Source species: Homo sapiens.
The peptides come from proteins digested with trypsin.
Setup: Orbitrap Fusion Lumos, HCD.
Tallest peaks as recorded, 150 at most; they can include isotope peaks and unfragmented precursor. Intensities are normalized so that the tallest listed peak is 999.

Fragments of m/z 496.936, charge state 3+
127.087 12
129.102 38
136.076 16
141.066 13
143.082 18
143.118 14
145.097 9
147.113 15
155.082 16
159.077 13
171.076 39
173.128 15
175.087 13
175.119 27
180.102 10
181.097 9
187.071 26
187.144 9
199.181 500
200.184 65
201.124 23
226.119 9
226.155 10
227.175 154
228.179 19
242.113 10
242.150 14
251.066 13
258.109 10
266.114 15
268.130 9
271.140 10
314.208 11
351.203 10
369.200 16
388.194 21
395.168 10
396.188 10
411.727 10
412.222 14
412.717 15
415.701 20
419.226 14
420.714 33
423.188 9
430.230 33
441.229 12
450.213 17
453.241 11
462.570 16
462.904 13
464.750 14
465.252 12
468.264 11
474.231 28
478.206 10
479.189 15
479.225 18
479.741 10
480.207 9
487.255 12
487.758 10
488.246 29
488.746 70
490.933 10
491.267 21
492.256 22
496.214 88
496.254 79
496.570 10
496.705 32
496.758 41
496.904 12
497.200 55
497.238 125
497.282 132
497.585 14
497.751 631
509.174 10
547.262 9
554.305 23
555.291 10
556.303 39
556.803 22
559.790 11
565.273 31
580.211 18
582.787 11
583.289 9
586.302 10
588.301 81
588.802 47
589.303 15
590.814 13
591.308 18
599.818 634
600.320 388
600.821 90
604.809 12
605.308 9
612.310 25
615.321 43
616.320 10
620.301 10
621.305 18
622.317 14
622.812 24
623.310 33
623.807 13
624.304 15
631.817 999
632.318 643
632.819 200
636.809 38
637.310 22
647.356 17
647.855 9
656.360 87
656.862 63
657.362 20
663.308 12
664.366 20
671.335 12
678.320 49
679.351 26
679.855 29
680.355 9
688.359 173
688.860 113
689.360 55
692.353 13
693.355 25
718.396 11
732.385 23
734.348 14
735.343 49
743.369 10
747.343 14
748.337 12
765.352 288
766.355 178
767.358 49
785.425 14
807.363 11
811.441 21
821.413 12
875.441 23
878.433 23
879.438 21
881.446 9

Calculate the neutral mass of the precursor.
(m/z − 1.00728) × 3 = 1487.786 Da.

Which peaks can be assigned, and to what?
y1 +R (175.119) | y4 +AGM(+15.99) (450.213) | y8 (875.441) | y10^2 +SR (559.790) | y11^2 +G (588.301) | y12^2 +S (631.817) | y13^2 +L (688.359) | b2 +LL (227.175) | b3 +S (314.208) | y6-CH4SO (615.321) | y8-CH4SO (811.441) | y11-CH4SO^2 (556.303) | y12-CH4SO^2 (599.818) | y12-H2O^2 (622.812) | y12-NH3^2 (623.310) | y13-CH4SO^2 (656.360) | y13-H2O^2 (679.351) | a2 (199.181) | precursor-H2O^3 (490.933) | int. LS-CO (173.128) | int. LS (201.124) | int. SGSR (388.194) | a2+i (200.184) | b2+i (228.179) | y11-CH4SO^2+i (556.803) | y11^2+i (588.802) | y11^2+2i (589.303) | y12-CH4SO^2+i (600.320) | y12-CH4SO^2+2i (600.821) | y6-CH4SO+i (616.320) | y12-NH3^2+i (623.807) | y12-NH3^2+2i (624.304) | y12^2+i (632.318) | y12^2+2i (632.819) | y13-CH4SO^2+i (656.862) | y13-CH4SO^2+2i (657.362) | y13-H2O^2+i (679.855) | y13-H2O^2+2i (680.355) | y13^2+i (688.860) | y13^2+2i (689.360)

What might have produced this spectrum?
LLSGSRPVTQAGM(+15.99)R
P(correct): 0.99

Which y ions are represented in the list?
y1, y4, y8, y10, y11, y12 and y13.